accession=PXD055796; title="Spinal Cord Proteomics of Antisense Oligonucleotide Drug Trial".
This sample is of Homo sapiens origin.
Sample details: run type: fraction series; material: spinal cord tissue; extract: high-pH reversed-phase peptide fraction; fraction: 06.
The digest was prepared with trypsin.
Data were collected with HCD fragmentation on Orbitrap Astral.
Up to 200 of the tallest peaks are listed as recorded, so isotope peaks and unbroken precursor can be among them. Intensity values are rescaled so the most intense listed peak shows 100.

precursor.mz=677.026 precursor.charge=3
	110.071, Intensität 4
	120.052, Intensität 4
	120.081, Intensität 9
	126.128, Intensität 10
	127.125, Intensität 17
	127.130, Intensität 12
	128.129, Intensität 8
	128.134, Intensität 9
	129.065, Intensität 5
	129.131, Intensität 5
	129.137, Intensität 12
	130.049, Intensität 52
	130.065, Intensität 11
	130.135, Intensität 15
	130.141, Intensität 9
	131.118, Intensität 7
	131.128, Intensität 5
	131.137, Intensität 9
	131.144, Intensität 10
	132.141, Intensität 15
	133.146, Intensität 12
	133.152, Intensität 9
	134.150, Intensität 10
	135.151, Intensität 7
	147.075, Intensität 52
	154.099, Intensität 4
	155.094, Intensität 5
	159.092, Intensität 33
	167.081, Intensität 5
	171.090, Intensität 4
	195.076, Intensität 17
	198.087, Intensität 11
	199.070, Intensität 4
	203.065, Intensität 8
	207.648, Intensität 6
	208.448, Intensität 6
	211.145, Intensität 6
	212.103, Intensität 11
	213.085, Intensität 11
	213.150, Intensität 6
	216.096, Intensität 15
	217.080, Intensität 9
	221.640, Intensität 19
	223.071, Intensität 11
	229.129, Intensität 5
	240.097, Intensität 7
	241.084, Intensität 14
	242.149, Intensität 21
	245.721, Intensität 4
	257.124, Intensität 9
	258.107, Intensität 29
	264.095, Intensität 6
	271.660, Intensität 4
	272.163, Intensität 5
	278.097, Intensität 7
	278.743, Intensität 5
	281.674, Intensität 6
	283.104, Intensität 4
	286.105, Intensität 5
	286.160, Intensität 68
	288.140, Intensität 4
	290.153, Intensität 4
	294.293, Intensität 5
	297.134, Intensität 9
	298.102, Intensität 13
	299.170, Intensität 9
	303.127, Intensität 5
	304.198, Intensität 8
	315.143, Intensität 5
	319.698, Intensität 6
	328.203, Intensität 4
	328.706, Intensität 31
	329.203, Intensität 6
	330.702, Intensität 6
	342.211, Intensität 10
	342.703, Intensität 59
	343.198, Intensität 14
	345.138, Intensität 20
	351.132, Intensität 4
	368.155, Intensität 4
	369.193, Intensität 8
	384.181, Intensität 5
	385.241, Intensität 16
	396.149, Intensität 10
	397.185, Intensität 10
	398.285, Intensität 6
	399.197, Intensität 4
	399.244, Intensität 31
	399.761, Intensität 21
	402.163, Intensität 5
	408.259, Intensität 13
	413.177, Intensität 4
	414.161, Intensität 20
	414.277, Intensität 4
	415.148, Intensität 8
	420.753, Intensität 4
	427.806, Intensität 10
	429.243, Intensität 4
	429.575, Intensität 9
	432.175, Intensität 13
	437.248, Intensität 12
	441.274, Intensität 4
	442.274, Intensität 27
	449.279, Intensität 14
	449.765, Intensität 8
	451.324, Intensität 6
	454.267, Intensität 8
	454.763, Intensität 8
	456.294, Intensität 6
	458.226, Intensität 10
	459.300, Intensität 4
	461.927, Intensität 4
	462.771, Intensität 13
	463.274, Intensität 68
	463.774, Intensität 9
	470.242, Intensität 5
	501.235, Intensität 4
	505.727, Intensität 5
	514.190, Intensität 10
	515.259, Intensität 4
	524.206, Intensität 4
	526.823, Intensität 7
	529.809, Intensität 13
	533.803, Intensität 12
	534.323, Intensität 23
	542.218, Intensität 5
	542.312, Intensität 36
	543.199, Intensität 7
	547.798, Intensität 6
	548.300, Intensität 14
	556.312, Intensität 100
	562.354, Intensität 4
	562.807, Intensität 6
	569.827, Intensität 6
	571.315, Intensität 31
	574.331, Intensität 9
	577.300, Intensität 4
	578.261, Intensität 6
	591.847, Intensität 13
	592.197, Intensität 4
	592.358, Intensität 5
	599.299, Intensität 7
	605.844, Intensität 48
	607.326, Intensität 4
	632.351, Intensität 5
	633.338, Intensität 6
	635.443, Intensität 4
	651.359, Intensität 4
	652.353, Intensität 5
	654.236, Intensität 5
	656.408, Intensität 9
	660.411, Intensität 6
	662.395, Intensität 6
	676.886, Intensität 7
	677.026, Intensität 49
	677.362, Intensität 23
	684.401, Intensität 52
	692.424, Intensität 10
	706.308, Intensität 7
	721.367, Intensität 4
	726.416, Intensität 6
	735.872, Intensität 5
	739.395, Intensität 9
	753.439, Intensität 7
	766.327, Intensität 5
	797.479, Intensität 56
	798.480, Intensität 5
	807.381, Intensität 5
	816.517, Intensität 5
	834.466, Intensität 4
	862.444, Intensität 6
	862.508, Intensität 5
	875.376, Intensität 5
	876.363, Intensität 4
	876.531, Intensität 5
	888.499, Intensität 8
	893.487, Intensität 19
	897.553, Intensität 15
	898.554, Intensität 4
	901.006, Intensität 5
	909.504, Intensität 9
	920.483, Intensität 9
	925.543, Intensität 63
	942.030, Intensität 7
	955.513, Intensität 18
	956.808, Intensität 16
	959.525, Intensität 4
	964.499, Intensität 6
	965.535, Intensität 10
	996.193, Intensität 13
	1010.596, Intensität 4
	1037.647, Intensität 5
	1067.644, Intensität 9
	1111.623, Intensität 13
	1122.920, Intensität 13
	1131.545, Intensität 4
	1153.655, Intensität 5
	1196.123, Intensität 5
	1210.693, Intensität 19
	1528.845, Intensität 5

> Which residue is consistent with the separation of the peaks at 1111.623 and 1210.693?
For a gap of 99.070, the match is valine (V), with residue mass 99.068.

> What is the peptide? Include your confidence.
[+304.2071]-HEILQWVLQTDSQQ
Estimated confidence: 99%

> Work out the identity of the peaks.
ion	m/z
y1	147.075
y6	706.308
b1	442.274
b1++	221.640
b2	571.315
b2++	286.160
b3	684.401
b3++	342.703
b4	797.479
b4++	399.244
b5	925.543
b5++	463.274
b6	1111.623
b6++	556.312
b7	1210.693
b7++	605.844
b8++	662.395
b9++	726.416
b11++	834.466
y1-H2O	129.065
y2-H2O	257.124
y2-NH3	258.107
y3-NH3	345.138
b5-H2O++	454.267
b5-NH3++	454.763
b6-NH3++	547.798
a1	414.277
a3	656.408
prec+++	677.026
internal SQ-H2O	198.087
internal TD-H2O	199.070
internal DS	203.065
internal SQ	216.096
internal TD	217.080
internal LQ	242.149
internal QW	315.143
internal LQT	343.198
internal QTDS	432.175
internal LQTD	458.226
imm. H	110.071
imm. W	159.092
tag reporter	126.128
tag reporter	127.125
tag reporter	127.130
tag reporter	128.129
tag reporter	128.134
tag reporter	129.131
tag reporter	129.137
tag reporter	130.135
tag reporter	130.141
tag reporter	131.137
tag reporter	131.144
tag reporter	132.141
tag reporter	133.146
tag reporter	133.152
tag reporter	134.150
tag reporter	135.151
b5++ 13C	463.774
prec+++ 13C	677.362
b4 13C	798.480

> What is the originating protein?
Leucine-rich repeat-containing protein 59 (LRRC59, Q96AG4), residues 294 to 307.